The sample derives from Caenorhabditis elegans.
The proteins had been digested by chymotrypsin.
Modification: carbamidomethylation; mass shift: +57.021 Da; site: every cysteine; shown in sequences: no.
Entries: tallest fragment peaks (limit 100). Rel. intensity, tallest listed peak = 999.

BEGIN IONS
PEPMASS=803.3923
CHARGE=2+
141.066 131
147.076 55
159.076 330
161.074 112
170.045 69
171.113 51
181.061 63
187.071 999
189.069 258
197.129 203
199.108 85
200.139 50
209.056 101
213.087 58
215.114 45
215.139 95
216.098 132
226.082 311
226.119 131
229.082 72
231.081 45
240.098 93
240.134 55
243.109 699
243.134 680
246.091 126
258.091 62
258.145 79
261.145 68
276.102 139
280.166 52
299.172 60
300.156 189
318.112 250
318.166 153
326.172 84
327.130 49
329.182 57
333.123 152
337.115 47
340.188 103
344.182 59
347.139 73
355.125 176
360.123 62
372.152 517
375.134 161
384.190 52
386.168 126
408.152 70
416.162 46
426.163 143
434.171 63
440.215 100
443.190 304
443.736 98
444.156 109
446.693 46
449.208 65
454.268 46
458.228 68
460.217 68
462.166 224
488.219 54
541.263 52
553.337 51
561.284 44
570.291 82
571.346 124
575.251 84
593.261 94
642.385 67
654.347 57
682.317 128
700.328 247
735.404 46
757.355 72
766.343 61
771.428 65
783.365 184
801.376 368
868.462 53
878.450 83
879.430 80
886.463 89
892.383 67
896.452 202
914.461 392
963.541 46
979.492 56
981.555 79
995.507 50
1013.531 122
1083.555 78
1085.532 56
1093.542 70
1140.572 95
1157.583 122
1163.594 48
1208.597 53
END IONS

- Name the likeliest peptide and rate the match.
  NQEAKETIVSGMGEL, confident, 99%

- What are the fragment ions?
  y2 (261.145), y3 (318.166), y4 (449.208), y6 (593.261), y11 (1163.594), b2 (243.109), b3 (372.152), b4 (443.190), b6 (700.328), b7 (801.376), b8 (914.461), b9 (1013.531), b11 (1157.583), y2-18 (243.134), y3-18 (300.156), y5-18 (488.219), y6-18 (575.251), b2-17 (226.082), b3-17 (355.125), b4-17 (426.163), b6-18 (682.317), b7-18 (783.365), b8-18 (896.452), b11-18^2 (570.291), a2 (215.114), a8 (886.463), int(GE-28) (159.076), int(GM-28) (161.074), int(GE) (187.071), int(GM) (189.069), int(TI-18) (197.129), int(AK) (200.139), int(TI) (215.139), int(KE-18) (240.134), int(GMG) (246.091), int(SGM-18) (258.091), int(KE) (258.145), int(SGM) (276.102), int(MGE) (318.112), int(ETI-18) (326.172), int(EAK) (329.182), int(SGMG) (333.123), int(ETI) (344.182), int(GMGE) (375.134), int(EAKE) (458.228)

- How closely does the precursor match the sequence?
  The deviation from the calculated m/z of 803.3931 is -1.0 ppm.

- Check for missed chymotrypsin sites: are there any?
  Missed cleavages: none.